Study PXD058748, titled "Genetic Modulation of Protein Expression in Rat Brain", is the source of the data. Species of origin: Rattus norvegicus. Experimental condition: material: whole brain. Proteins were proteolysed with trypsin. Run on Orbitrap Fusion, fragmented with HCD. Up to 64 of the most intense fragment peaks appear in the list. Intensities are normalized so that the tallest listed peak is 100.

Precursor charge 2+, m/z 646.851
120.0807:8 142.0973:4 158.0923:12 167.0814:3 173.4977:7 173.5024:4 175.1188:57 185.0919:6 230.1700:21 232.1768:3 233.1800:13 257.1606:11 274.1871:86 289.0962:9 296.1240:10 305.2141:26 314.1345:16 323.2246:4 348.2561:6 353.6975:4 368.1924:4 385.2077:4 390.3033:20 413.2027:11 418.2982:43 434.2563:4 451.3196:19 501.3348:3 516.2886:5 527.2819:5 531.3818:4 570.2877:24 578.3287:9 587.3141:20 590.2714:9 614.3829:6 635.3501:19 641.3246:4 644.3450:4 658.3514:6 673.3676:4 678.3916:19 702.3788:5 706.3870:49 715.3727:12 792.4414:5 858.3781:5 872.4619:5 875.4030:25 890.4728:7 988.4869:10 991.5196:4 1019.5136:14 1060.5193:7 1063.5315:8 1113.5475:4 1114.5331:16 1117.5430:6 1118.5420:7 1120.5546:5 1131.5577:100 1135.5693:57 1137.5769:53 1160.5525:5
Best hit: [+304.2071]-LC[+57.0215]GAPSEVR - 0.99
PTMs: a TMTpro tag on the N-terminus and carbamidomethylation on C2 | Calculated monoisotopic mass: 1291.6879 Da | Share of listed intensity explained: 55% | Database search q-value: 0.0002 | Taxon: Rattus norvegicus
Peak labels: [(158.09, "y1-NH3"), (167.08, "internal-PS-H2O"), (175.12, "y1"), (185.09, "internal-PS"), (257.16, "y2-NH3"), (274.19, "y2"), (289.10, "internal-C[+57.0215]GA"), (296.12, "internal-PSE-H2O"), (305.21, "cleaved tag"), (314.13, "internal-PSE"), (390.30, "a1"), (413.20, "internal-PSEV"), (418.30, "b1"), (570.29, "y5-NH3"), (578.33, "b2"), (587.31, "y5"), (635.35, "b3"), (641.32, "y6-NH3"), (658.35, "y6"), (678.39, "a4"), (706.39, "b4"), (715.37, "y7"), (858.38, "y8-NH3"), (872.46, "b6-H2O"), (875.40, "y8"), (890.47, "b6"), (991.52, "a7"), (1019.51, "b7")]